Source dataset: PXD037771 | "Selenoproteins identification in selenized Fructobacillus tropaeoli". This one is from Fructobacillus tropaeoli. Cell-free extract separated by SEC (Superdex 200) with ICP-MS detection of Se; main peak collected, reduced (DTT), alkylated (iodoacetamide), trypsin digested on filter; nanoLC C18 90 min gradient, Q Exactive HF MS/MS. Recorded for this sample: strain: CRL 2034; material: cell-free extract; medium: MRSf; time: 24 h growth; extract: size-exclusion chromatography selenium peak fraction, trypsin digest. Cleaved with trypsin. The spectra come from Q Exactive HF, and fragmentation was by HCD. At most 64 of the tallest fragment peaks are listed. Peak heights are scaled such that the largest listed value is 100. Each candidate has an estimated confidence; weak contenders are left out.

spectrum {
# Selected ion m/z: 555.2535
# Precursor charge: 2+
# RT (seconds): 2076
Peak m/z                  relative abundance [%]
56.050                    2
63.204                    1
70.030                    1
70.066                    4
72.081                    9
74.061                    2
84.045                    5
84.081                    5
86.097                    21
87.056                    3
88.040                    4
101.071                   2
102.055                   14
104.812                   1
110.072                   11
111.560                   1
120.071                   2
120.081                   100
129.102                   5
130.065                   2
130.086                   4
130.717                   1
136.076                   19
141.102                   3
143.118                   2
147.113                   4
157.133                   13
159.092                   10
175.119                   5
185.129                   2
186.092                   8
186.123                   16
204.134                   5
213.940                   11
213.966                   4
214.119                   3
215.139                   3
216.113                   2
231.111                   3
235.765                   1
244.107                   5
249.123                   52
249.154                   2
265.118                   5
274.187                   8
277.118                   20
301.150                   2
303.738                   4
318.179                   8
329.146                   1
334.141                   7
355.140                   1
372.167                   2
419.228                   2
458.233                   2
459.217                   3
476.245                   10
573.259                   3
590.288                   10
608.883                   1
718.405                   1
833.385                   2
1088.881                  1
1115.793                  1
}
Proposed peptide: FEGWNGTNGK
Confidence: 99%
Molecular formula: C49H68N14O16 | Explained intensity: 64% | Neutral mass: 1108.492 Da
Peaks accounted for:
147.11  y1
204.13  y2
318.18  y3
419.23  y4
476.25  y5
590.29  y6
833.39  y8
277.12  b2
334.14  b3
129.10  y1-H2O
130.09  y1-NH3
186.12  y2-H2O
301.15  y3-NH3
458.23  y5-H2O
459.22  y5-NH3
573.26  y6-NH3
249.12  a2
216.11  int(GW-CO)
244.11  int(GW)
74.06  imm. T
84.05  imm. E-H2O
84.08  imm. K-NH3
87.06  imm. N
102.06  imm. E
120.08  imm. F
159.09  imm. W